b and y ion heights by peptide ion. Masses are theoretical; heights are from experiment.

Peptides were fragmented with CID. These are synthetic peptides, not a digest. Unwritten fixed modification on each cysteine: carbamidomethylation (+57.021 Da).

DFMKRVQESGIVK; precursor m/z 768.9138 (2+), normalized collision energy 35
[246.181] 4 "y2", [263.103] 3 "b2", [359.265] 2 "y3", [389.207] 1 "b6 2+", [394.143] 1 "b3", [416.287] 4 "y4", [430.248] 1 "y8 2+", [453.237] 2 "b7 2+", [503.319] 15 "y5", [508.298] 3 "y9 2+",
[517.758] 4 "b8 2+", [522.238] 1 "b4", [561.274] 2 "b9 2+", [572.346] 4 "y10 2+", [589.785] 6 "b10 2+", [632.361] 25 "y6", [637.866] 11 "y11 2+", [646.327] 13 "b11 2+", [678.339] 9 "b5", [695.861] 24 "b12 2+",
[711.400] 100 "y12 2+", [760.420] 50 "y7", [777.408] 4 "b6", [859.488] 9 "y8", [905.466] 8 "b7", [1015.589] 5 "y9", [1034.509] 18 "b8", [1121.541] 3 "b9", [1143.684] 2 "y10", [1178.562] 3 "b10",
[1274.725] 2 "y11", [1291.646] 13 "b11", [1390.715] 11 "b12", [1421.793] 1 "y12"

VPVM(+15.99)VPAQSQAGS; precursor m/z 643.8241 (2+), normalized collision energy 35
[197.128] 1 "b2", [234.108] 4 "y3", [296.197] 5 "b3", [362.167] 4 "y4", [443.232] 7 "b4", [449.199] 16 "y5", [542.301] 100 "b5", [577.258] 11 "y6", [639.353] 1 "b6", [648.295] 1 "y7",
[710.391] 17 "b7", [745.348] 90 "y8", [838.449] 45 "b8", [844.416] 3 "y9", [925.481] 11 "b9", [991.451] 11 "y10", [1053.540] 43 "b10", [1090.520] 1 "y11", [1124.577] 10 "b11", [1181.598] 1 "b12"

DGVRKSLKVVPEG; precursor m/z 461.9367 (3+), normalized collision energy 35
[173.056] 2 "b2", [205.082] 2 "y2", [272.124] 2 "b3", [278.664] 1 "b5 2+", [302.135] 13 "y3", [314.687] 1 "y6 2+", [322.180] 2 "b6 2+", [371.229] 3 "y7 2+", [378.722] 5 "b7 2+", [401.203] 3 "y4",
[478.792] 1 "y9 2+", [492.303] 3 "b9 2+", [541.838] 44 "b10 2+", [556.320] 10 "b5", [590.364] 21 "b11 2+", [606.377] 6 "y11 2+", [628.366] 3 "y6", [634.888] 1 "y12 2+", [643.352] 7 "b6", [654.885] 100 "b12 2+",
[741.451] 1 "y7", [756.436] 4 "b7", [828.483] 1 "y8", [884.531] 1 "b8", [956.578] 1 "y9", [983.600] 1 "b9", [1082.668] 1 "b10", [1211.747] 1 "y11"

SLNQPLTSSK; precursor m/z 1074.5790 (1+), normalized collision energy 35
[315.166] 1 "b3", [321.177] 2 "y3", [422.225] 17 "y4", [443.225] 3 "b4", [535.309] 3 "y5", [540.278] 2 "b5", [632.361] 100 "y6", [653.362] 6 "b6", [754.409] 12 "b7", [760.420] 4 "y7",
[841.441] 9 "b8", [874.463] 20 "y8", [928.473] 8 "b9", [987.547] 2 "y9"

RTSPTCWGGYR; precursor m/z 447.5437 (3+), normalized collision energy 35
[173.098] 6 "b3 2+", [175.119] 6 "y1", [198.106] 1 "y3 2+", [221.624] 2 "b4 2+", [226.616] 2 "y4 2+", [258.156] 10 "b2", [272.148] 36 "b5 2+", [319.656] 49 "y5 2+", [338.182] 8 "y2", [345.188] 12 "b3",
[352.163] 21 "b6 2+", [395.204] 34 "y3", [399.671] 82 "y6 2+", [445.203] 1 "b7 2+", [452.225] 47 "y4", [473.714] 54 "b8 2+", [498.721] 10 "y8 2+", [502.224] 6 "b9 2+", [542.237] 3 "y9 2+", [543.289] 31 "b5",
[583.756] 5 "b10 2+", [592.761] 1 "y10 2+", [638.305] 100 "y5", [703.319] 57 "b6", [798.335] 15 "y6", [889.398] 1 "b7", [899.383] 1 "y7", [996.436] 1 "y8"